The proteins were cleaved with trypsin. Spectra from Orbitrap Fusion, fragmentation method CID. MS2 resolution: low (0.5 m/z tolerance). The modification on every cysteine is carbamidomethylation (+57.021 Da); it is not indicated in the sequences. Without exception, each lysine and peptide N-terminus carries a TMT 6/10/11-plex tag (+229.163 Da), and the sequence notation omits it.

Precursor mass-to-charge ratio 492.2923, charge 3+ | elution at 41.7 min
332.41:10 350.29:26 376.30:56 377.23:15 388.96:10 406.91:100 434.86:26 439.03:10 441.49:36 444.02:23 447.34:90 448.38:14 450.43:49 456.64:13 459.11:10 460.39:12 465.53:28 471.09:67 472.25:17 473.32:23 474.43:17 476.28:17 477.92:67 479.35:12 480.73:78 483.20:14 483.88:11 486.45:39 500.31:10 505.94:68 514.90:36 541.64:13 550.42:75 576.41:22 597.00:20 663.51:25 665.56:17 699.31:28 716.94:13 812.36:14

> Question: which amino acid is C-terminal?
Lysine, i.e. K.

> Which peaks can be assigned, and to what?
376.30 [y1], 447.34 [y2], 576.41 [y3], 663.51 [y4], 332.41 [y4++], 388.96 [y5++], 500.31 [b3], 350.29 [b5++], 406.91 [b6++], 450.43 [b7++], 514.90 [b8++], 550.42 [b9++], 441.49 [b7-H2O++], 505.94 [b8-H2O++], 486.45 [p-H2O+++], 377.23 [y1 M+1], 448.38 [y2 M+1]

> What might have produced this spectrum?
AAQAQLSEAK, 0.99

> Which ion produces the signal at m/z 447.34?
Identity of m/z 447.34: y2 - the last 2 residues (AK), charge 1+.